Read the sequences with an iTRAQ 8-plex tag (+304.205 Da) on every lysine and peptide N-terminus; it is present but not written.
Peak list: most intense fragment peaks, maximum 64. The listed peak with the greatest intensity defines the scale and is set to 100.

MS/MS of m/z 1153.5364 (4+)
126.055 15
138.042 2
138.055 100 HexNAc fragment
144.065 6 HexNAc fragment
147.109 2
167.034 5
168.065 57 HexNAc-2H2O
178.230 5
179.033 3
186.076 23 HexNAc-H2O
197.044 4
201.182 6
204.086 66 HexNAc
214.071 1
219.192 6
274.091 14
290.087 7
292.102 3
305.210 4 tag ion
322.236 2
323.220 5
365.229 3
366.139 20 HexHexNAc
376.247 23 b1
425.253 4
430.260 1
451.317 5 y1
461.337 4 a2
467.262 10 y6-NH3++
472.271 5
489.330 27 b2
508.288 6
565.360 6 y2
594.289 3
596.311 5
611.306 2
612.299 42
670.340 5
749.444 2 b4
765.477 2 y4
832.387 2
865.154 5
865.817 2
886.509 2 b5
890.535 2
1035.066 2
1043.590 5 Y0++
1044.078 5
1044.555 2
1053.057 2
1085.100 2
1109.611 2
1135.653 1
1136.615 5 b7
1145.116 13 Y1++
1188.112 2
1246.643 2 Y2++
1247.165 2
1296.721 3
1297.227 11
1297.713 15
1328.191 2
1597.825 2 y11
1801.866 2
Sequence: AIPYHSYNASINK carrying about 2524 Da of N-glycan of unsettled composition, taking the precursor as the M+1 isotope peak
Confidence: good, 90%

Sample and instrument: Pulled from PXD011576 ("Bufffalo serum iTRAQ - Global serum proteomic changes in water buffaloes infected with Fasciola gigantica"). Biological source: Bos taurus. The study examines how infection with the liver fluke Fasciola gigantica changes the serum proteome of water buffaloes, in search of diagnostic biomarkers. Infected and mock-infected buffaloes were sampled at 3, 42 and 70 days post-infection, and pooled serum samples were compared by iTRAQ 8-plex labelling. Selected proteins were then validated by PRM. enzyme=trypsin. MS instrument: LTQ Orbitrap | fragmentation: HCD.